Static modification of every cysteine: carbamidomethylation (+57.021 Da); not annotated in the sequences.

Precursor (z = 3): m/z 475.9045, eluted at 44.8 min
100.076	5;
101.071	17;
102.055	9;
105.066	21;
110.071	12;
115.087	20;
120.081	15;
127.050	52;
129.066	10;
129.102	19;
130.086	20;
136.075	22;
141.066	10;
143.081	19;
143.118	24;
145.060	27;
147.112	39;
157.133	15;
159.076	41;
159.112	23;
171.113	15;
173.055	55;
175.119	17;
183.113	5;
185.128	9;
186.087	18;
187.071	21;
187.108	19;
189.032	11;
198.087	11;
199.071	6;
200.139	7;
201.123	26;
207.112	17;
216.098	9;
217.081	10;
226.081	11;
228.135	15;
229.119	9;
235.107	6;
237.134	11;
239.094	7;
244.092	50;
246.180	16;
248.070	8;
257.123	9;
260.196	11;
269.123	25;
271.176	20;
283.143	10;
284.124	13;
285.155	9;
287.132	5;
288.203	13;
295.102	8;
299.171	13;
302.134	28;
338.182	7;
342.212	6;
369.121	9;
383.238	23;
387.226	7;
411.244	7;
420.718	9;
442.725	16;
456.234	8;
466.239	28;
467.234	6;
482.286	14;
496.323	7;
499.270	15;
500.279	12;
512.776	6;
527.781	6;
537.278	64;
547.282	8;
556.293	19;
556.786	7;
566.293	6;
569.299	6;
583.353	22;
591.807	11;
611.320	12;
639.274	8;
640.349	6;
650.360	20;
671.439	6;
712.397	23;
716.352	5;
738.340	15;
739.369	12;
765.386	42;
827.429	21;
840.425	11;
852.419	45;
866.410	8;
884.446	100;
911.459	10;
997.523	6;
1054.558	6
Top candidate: GDAAGGLGDESLHVK
Match probability: 0.99
Other contenders: -
Modified residues: none
Matched intensity: 37%
Bonds covered: 13 of 14
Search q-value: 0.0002
Species: Marchantia polymorpha
Fragment annotation: imm E at 102.06 | imm H at 110.07 | y1-H2O at 129.10 | y1-NH3 at 130.09 | a2 at 145.06 | y1 at 147.11 | b2 at 173.06 | internal AGG at 186.09 | a3 at 216.10 | b3-H2O at 226.08 | internal GGL at 228.14 | b3 at 244.09 | y2 at 246.18 | internal AAGG at 257.12 | internal GGLG at 285.16 | internal AGGL at 299.17 | internal SLH at 338.18 | y3 at 383.24 | y8²⁺ at 442.73 | y4 at 496.32 | y9²⁺ at 499.27 | y10²⁺ at 527.78 | y11-H2O²⁺ at 547.28 | y11²⁺ at 556.29 | y5 at 583.35 | y12²⁺ at 591.81 | y6 at 712.40 | y7 at 827.43 | y8 at 884.45 | y9 at 997.52 | y10 at 1054.56

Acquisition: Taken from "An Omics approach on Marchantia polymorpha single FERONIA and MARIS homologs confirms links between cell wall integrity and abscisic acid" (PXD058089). The biological material was derived from Marchantia polymorpha. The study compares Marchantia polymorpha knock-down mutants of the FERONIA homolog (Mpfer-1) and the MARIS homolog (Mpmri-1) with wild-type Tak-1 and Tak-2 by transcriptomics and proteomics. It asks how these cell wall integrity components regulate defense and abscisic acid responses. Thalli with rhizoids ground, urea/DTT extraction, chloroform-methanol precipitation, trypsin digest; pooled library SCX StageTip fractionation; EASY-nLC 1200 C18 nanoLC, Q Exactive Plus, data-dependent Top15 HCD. The proteins had been digested by trypsin. The measurements used Q Exactive Plus as the mass spectrometer and HCD for fragmentation.